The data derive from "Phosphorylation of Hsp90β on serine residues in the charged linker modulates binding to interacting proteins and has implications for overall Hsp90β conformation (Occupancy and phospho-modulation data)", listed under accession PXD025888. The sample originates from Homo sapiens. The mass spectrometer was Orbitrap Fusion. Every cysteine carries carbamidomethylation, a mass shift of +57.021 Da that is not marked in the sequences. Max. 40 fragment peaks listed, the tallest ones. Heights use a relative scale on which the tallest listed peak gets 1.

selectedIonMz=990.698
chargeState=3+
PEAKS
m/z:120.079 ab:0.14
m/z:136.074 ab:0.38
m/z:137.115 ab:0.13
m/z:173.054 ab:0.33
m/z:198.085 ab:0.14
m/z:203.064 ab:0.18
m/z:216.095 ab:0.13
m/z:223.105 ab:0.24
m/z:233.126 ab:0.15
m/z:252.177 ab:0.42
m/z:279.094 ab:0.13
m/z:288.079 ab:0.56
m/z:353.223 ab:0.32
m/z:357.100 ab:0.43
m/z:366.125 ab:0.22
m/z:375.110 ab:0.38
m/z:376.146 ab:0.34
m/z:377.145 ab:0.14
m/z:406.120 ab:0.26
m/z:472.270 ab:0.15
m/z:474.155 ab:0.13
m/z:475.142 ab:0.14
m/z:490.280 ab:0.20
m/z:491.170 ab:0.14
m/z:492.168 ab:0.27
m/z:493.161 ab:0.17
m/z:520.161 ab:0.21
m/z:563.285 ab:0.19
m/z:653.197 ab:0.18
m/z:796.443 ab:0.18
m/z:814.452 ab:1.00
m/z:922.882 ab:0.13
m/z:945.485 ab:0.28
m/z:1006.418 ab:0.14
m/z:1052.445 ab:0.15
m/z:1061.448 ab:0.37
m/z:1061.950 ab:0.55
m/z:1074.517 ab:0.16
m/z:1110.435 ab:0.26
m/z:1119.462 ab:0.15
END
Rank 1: DGDSYDPYDFS[Phospho]DT[Phospho]EEEMPQVHTPK[Label:13C(6)15N(2)] - 95%
Mods: phosphorylation on S11, phosphorylation on T13 and a heavy SILAC label on K24 | Formula: C114[13C]6H170N26[15N]2O54P2S | Theoretical neutral mass: 2969.0755 Da | Intensity explained: 66% | Backbone bonds with an ion: 8 of 23 | From protein: DNA replication licensing factor MCM3 (MCM3, P25205)
Matched peaks: 120.079 [imm. F] | 136.074 [imm. Y] | 137.115 [y1-18] | 173.054 [b2] | 203.064 [internal-DS] | 252.177 [y2] | 279.094 [internal-YD] | 288.079 [b3] | 353.223 [y3] | 357.100 [b4-18] | 366.125 [internal-DSY] | 375.110 [b4] | 376.146 [internal-YDP] | 377.145 [internal-YDP isotope] | 472.270 [y4-18] | 490.280 [y4] | 491.170 [internal-DPYD] | 520.161 [b5-18] | 563.285 [internal-PQVHT] | 653.197 [b6] | 796.443 [y7-18] | 814.452 [y7] | 922.882 [y15-98^2+] | 1110.435 [y18-98^2+]